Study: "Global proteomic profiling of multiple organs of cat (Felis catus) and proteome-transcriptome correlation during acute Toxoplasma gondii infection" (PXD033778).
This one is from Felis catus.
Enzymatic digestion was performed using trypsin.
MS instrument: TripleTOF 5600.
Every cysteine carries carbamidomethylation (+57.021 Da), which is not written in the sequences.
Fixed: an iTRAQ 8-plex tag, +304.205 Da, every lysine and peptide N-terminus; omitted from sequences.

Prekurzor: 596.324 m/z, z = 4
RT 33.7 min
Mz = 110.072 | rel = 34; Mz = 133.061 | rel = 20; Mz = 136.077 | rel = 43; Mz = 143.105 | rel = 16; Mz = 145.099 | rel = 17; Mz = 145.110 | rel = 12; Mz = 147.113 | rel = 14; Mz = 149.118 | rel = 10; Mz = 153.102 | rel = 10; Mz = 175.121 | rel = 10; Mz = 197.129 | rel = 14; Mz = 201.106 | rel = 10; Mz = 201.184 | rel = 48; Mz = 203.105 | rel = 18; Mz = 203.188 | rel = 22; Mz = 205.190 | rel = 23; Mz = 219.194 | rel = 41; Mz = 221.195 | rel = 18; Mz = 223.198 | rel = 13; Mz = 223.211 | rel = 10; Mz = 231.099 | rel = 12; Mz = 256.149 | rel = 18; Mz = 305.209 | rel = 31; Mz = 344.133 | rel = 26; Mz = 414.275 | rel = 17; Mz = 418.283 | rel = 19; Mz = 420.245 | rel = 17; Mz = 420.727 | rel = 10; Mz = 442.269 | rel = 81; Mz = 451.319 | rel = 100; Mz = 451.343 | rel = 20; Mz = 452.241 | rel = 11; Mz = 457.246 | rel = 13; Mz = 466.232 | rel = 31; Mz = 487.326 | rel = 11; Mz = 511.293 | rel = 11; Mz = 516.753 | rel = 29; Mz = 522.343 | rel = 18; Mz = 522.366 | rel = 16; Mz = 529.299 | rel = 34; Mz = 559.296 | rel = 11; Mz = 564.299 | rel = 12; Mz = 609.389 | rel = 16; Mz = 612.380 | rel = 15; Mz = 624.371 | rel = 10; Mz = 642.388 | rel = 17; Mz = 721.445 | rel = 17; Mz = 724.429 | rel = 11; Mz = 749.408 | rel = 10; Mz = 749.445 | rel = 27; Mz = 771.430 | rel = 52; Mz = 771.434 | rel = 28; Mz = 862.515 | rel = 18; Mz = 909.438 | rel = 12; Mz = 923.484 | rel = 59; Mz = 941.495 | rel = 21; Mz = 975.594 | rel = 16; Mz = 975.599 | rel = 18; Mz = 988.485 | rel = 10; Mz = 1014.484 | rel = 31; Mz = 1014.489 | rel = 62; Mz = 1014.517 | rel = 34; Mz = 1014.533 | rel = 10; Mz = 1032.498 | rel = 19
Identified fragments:
| m/z | ion |
|---|---|
| 451.319 | y1 +K |
| 609.389 | y3 +SA |
| 724.429 | y4 +D |
| 442.269 | b1 +H |
| 529.299 | b2 +S |
| 642.388 | b3 +L |
| 771.430 | b4 +E |
| 466.232 | b5²⁺ +C |
| 1032.498 | b6 +T |
| 516.753 | b6²⁺ |
| 511.293 | b2-H2O |
| 256.149 | b2-H2O²⁺ |
| 624.371 | b3-H2O |
| 1014.489 | b6-H2O |
| 564.299 | b7-H2O²⁺ |
| 414.275 | a1 |
| 110.072 | immonium H |
| 305.209 | tag ion |
Candidates:
  HSLECTLILTEGDSAK, probability 99%
PTMs: only the fixed ones | Monoisotopic mass: 2381.2722 Da | Share of listed intensity explained: 40% | Cleavages seen: 9 of 15 | Protein: DNA topoisomerase 2 (TOP2B, A0ABI7X2W7) | Residues: 470-485 | Precursor neutral mass: 2381.267 Da | Order not fixed by the main ion series: L7-G12, S14-A15